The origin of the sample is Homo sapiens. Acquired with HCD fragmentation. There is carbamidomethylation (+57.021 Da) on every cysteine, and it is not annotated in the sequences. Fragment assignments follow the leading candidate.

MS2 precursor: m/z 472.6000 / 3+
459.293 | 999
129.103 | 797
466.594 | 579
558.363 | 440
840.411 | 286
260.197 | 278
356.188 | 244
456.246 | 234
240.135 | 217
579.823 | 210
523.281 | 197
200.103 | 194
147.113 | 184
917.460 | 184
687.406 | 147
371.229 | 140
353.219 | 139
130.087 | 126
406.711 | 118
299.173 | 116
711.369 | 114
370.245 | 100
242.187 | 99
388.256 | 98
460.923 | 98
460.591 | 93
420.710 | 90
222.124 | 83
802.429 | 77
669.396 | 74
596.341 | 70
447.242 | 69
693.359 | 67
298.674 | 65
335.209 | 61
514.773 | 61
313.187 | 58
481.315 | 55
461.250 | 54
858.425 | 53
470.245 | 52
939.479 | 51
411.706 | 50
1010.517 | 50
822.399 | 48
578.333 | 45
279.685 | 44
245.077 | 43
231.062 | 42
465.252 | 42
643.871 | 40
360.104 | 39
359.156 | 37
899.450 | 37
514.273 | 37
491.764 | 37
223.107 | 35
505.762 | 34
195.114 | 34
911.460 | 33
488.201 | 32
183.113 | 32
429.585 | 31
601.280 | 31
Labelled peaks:
ion	m/z
y(1)	147.113
y(2)	260.197
y(3)	388.256
y(4)	459.293
y(5)	558.363
y(5)(2+)	279.685
y(6)	687.406
y(7)	802.429
y(8)	917.460
y(9)(2+)	523.281
y(10)(2+)	579.823
y(11)(2+)	643.871
y(11)(3+)	429.585
b(3)	371.229
b(7)	858.425
b(9)(2+)	514.773
y(1)-H2O	129.103
y(1)-NH3	130.087
y(2)-H2O	242.187
y(3)-H2O	370.245
y(6)-H2O	669.396
y(8)-H2O	899.450
y(9)-H2O(2+)	514.273
b(2)-H2O	240.135
b(3)-H2O	353.219
b(4)-H2O	481.315
b(5)-H2O	596.341
b(5)-H2O(2+)	298.674
b(6)-H2O	711.369
b(6)-H2O(2+)	356.188
b(7)-H2O	840.411
b(7)-H2O(2+)	420.710
b(8)-H2O	939.479
b(8)-H2O(2+)	470.245
b(9)-H2O	1010.517
b(9)-H2O(2+)	505.762
precursor-H2O(3+)	466.594
int AQ	200.103
int DD	231.062
int DE	245.077
int VAQ	299.173
int AQL	313.187
int KDD	359.156
int DDE	360.104
int KDDE	488.201
Proposed sequence: Q(+0.98)KLKDDEVAQLK (fairly high)
Mods: deamidation on Q1 | Elemental formula: C61H106N16O22 | Theoretical neutral mass: 1414.7668 Da | Precursor error: +8.0 ppm | Protein: L-lactate dehydrogenase B chain (LDHB, P07195) | Species: Homo sapiens | Precursor neutral mass: 1414.778 Da